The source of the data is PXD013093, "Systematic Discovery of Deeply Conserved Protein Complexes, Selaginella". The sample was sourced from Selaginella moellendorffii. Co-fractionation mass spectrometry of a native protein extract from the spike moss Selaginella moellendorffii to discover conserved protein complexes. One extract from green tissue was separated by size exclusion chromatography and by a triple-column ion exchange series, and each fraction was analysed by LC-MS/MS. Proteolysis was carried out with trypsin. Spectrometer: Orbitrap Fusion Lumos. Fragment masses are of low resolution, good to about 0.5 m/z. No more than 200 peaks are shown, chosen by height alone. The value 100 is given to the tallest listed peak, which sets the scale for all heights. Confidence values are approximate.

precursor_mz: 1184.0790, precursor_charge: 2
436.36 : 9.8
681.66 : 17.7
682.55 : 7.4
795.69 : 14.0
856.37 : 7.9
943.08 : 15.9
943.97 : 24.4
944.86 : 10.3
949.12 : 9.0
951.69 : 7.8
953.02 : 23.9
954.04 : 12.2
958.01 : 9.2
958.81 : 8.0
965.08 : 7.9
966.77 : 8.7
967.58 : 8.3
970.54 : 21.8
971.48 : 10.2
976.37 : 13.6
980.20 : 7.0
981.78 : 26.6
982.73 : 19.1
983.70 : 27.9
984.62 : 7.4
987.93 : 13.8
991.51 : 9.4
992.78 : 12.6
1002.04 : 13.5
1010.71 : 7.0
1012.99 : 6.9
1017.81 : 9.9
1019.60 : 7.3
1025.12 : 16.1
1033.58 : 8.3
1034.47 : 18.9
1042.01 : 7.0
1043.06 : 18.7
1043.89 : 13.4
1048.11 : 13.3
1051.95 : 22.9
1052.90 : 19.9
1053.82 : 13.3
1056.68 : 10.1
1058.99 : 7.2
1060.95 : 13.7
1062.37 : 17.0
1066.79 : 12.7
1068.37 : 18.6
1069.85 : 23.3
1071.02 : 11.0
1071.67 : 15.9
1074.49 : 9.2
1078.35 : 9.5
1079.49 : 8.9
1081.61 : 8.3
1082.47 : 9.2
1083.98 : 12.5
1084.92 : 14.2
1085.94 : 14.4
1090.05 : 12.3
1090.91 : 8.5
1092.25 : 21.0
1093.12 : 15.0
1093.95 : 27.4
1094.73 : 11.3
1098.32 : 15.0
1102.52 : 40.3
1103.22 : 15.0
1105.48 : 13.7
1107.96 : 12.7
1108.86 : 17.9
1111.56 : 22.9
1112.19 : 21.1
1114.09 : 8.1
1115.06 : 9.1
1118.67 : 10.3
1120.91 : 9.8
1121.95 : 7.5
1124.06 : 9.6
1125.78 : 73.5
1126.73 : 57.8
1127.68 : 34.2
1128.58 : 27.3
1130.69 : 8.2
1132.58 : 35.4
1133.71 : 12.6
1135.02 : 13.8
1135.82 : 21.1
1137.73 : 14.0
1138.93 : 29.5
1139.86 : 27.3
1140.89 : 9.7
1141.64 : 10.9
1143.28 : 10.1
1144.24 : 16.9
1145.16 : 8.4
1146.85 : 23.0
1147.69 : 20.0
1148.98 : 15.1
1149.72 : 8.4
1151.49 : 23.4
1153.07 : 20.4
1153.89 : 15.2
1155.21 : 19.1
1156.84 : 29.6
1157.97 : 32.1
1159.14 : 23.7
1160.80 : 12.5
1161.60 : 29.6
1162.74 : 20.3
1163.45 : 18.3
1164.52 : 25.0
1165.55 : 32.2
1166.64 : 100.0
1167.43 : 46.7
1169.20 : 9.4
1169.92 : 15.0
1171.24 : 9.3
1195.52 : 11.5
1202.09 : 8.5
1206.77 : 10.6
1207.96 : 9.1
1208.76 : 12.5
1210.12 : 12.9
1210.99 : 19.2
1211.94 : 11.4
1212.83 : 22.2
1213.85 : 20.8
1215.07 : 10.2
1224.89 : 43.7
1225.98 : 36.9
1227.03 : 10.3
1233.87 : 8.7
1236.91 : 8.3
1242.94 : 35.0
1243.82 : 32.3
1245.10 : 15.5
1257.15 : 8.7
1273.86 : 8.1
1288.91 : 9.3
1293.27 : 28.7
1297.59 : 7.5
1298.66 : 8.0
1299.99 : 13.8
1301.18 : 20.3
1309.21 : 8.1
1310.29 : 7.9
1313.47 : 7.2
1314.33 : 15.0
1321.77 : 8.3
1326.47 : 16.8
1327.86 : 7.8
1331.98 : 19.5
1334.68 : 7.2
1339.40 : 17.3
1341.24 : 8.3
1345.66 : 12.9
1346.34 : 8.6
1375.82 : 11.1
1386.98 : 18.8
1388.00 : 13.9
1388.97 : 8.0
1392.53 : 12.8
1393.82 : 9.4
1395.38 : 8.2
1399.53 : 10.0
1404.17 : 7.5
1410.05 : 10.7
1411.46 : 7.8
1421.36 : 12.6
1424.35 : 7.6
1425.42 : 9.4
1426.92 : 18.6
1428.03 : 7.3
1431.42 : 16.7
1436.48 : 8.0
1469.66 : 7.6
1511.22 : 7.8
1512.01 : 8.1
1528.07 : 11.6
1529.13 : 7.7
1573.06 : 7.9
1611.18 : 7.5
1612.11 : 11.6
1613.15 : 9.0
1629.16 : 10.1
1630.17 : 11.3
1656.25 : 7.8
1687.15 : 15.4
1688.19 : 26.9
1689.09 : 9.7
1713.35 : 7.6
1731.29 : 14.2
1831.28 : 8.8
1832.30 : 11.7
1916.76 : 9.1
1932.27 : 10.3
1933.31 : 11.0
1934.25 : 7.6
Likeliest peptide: FLHALVNWSSSPSTTTTTSTTQ (confidence 0.90)
Elemental formula: C103H159N27O37
Mass error: +1.9 ppm
Bond coverage: 8 of 21
Protein match: Trehalose 6-phosphate phosphatase (SELMODRAFT_105991, D8S0Q9)
Protein positions: 279-300
Protein's organism: Selaginella moellendorffii
Residues the ladder does not order: F1-V6, P12-S13, S19-Q22
Fragment matches: [(436.36, "y(4)"), (681.66, "b(6)"), (682.55, "b(6) iso1"), (795.69, "b(7)"), (981.78, "b(8)"), (982.73, "b(8) iso1"), (1010.71, "y(10)-H2O"), (1125.78, "y(11)"), (1126.73, "y(11) iso1"), (1137.73, "b(10)-H2O"), (1212.83, "y(12)"), (1213.85, "y(12) iso1"), (1224.89, "b(11)-H2O"), (1225.98, "b(11)-H2O iso1"), (1242.94, "b(11)"), (1243.82, "b(11) iso1"), (1321.77, "b(12)-H2O"), (1386.98, "y(14)"), (1388.00, "y(14) iso1"), (1426.92, "b(13)"), (1428.03, "b(13) iso1"), (1528.07, "b(14)"), (1529.13, "b(14) iso1"), (1573.06, "y(15)"), (1611.18, "b(15)-H2O"), (1932.27, "b(18)"), (1933.31, "b(18) iso1")]